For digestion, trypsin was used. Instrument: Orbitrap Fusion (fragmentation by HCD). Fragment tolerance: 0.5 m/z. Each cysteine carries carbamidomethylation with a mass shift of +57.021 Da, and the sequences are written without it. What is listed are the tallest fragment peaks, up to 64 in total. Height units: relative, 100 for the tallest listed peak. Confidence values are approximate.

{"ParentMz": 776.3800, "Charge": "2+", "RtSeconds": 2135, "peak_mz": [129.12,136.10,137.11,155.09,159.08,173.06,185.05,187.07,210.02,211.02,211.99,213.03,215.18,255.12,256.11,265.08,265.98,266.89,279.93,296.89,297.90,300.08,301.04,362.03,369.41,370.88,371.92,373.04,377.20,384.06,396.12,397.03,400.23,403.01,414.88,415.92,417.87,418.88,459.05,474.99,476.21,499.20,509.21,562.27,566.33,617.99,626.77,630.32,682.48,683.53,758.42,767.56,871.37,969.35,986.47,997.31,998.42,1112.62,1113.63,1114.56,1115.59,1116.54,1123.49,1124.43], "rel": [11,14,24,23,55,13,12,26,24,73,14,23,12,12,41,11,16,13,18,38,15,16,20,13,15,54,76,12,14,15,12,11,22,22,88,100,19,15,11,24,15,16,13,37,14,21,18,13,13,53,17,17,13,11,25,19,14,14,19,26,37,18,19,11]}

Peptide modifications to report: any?
Modified: yes (a heavy SILAC label on K13).

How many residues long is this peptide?
A total of 13 residues.

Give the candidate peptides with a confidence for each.
#1 SVIEHDSDNWITK[Label:13C(6)15N(2)] (prob. 99%)

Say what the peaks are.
[(155.09, "y1"), (256.11, "y2"), (871.37, "y7"), (986.47, "y8"), (1123.49, "y9"), (562.27, "y9(2+)"), (626.77, "y10(2+)"), (683.53, "y11(2+)"), (187.07, "b2"), (300.08, "b3"), (566.33, "b5"), (997.31, "b9"), (137.11, "y1-H2O"), (969.35, "a9 or y8-NH3"), (767.56, "precursor-H2O(2+)"), (998.42, "b9 M+1"), (1124.43, "y9 M+1")]

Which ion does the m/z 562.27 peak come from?
m/z 562.27 is labelled y9(2+), which refers to the last 9 residues (HDSDNWITK), charge 2+.